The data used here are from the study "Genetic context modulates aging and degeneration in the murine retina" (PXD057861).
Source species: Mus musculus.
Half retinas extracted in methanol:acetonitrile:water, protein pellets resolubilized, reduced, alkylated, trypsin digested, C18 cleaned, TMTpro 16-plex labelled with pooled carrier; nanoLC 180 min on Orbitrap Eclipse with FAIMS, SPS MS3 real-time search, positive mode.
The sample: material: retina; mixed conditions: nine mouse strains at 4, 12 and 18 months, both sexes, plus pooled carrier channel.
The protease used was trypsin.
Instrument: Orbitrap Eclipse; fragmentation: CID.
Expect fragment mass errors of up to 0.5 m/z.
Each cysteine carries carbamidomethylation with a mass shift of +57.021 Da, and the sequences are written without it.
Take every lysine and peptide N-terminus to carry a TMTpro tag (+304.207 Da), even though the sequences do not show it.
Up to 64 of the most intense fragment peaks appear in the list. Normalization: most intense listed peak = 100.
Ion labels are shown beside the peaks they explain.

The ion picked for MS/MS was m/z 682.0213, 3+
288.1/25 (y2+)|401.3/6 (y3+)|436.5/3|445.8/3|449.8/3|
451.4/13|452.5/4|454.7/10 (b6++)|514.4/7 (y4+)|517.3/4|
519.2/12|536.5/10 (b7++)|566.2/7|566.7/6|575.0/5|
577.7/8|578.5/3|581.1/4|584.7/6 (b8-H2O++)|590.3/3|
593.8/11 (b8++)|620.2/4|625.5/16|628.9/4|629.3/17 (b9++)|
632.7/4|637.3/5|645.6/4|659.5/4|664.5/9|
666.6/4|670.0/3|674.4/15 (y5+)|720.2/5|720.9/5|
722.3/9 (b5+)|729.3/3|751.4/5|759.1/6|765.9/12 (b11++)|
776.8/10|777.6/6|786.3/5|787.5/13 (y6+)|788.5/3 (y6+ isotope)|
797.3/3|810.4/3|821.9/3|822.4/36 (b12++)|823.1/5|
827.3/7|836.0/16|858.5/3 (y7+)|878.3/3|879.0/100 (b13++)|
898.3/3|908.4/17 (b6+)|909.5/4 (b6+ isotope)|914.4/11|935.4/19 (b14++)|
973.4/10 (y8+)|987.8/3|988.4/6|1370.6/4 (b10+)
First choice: GSASDWYDALCILLR (prob. 0.90)
Mass error: +0.0 ppm
Matched intensity: 58%
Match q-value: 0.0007
Protein: Ubiquitin carboxyl-terminal hydrolase 9X (Usp9x, P70398)
Taxon: Mus musculus
Observed mass: 2043.042 Da
Order taken from the database: G1-D5